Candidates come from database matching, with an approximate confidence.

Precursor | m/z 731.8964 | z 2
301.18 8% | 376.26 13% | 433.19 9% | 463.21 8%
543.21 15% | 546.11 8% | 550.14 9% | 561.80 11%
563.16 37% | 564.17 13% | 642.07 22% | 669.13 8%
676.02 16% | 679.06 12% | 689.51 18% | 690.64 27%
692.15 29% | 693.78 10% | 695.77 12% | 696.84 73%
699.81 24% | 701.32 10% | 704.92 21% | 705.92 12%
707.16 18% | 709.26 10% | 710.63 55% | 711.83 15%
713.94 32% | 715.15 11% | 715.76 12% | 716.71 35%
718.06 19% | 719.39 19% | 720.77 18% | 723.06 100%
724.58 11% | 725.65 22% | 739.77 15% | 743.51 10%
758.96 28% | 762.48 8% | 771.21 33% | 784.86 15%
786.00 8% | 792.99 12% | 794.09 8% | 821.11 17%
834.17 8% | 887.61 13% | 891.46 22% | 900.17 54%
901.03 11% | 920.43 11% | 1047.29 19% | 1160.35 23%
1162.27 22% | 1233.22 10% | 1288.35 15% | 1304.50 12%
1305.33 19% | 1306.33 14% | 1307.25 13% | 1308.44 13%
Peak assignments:
563.16  y4
692.15  y5 +E
821.11  y6 +E
1162.27  y9 +NQV
301.18  b1 +(tmt)-A
543.21  b3 +NQ
642.07  b4 +V
771.21  b5 +E
900.17  b6 +E
1047.29  b7 +F
1160.35  b8 +L
1288.35  b9 +Q
546.11  y4-NH3
723.06  p-H2O++
564.17  y4 isotope
901.03  b6 isotope
Proposed peptide: (tmt)-ANQVEEFLQR (confidence 99%)
Modifications: a TMT 6/10/11-plex tag on the N-terminus | Monoisotopic mass: 1461.7779 Da | Source protein: Serine/threonine-protein kinase Nek1 (Nek1, P51954) | Location: 486-495 | Protein's organism: Mus musculus | Measured neutral mass: 1461.778 Da | Stretches of unproven order: N2-Q3

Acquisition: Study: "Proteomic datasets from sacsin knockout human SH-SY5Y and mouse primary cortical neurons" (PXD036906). Sample origin: Mus musculus. Proteolysis: trypsin. The spectra were recorded with CID fragmentation. The fragment scans are low resolution (about ±0.5 m/z).